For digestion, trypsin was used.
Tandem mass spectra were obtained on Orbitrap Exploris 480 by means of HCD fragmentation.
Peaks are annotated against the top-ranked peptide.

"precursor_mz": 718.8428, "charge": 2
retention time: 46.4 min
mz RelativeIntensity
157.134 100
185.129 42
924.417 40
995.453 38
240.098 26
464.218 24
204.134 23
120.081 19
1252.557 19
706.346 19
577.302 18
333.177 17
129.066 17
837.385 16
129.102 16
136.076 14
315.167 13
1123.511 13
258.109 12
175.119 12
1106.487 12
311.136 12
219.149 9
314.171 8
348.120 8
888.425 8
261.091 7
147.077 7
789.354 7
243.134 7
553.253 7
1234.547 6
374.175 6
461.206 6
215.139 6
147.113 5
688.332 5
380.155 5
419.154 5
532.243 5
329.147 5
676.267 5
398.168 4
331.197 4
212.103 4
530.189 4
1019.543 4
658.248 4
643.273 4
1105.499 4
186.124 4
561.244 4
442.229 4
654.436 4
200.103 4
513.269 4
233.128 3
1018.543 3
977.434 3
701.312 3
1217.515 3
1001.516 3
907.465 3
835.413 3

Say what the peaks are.
129.10 is y(1)-18, 147.11 is y(1), 157.13 is a(2), 185.13 is b(2), 186.12 is y(2)-18, 200.10 is int. QA, 204.13 is y(2), 215.14 is int. IE-28, 240.10 is int. EQ-18, 243.13 is int. IE, 258.11 is int. EQ, 261.09 is int. ME, 311.14 is int. EQA-18, 314.17 is b(3), 315.17 is y(3)-18, 329.15 is int. EQA, 333.18 is y(3), 348.12 is int. SME, 374.18 is int. MEL, 442.23 is b(4), 461.21 is int. SMEL, 464.22 is y(4), 513.27 is b(5), 553.25 is y(10)-18^2, 577.30 is y(5), 688.33 is y(6)-18, 706.35 is y(6), 837.39 is y(7), 924.42 is y(8), 995.45 is y(9), 1105.50 is y(10)-18, 1106.49 is y(10)-17, 1123.51 is y(10), 1234.55 is y(11)-18, 1252.56 is y(11)

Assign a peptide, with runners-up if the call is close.
AIEQASMELMEGK
Match confidence: 99%

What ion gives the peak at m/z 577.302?
m/z 577.302 is identified as y(5), representing the last 5 residues (LMEGK), charge 1+.

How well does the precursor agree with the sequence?
Error +1.6 ppm vs. calculated m/z 718.8416.